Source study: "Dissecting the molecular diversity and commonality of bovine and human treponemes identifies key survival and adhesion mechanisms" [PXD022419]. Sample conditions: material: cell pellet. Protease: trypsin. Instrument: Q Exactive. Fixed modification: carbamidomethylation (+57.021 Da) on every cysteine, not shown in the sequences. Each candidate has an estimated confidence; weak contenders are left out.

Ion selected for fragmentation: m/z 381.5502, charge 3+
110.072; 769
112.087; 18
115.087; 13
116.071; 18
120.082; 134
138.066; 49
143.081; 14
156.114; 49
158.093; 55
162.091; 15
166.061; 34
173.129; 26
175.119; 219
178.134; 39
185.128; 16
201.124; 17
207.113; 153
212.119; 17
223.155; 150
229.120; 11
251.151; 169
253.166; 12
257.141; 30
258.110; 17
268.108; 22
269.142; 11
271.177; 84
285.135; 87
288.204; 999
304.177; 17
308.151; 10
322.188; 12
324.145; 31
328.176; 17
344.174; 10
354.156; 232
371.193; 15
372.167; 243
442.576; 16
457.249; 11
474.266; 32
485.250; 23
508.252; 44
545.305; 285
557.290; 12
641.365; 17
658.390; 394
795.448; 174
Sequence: ISFHLAADLR (99%)
Modifications: none
Precursor error: +3.8 ppm
Intensity explained: 88%
Order not shown by the fragments: I1-S2, A7-D8
Peak identities: y1 (175.12) | y2 (288.20) | y4 (474.27) | y5 (545.31) | y6 (658.39) | y7 (795.45) | b2 (201.12) | b4 (485.25) | y1-NH3 (158.09) | y2-NH3 (271.18) | y6-NH3 (641.37) | a2 (173.13) | int AA-CO (115.09) | int AA (143.08) | int LA (185.13) | int HL-CO (223.16) | int DL (229.12) | int HL (251.15) | int FH-CO (257.14) | int AAD (258.11) | int FH (285.14) | int HLA (322.19) | int SFH-H2O (354.16) | int LAAD (371.19) | int SFH (372.17) | H immonium (110.07) | R-NH3 immonium (112.09) | F immonium (120.08)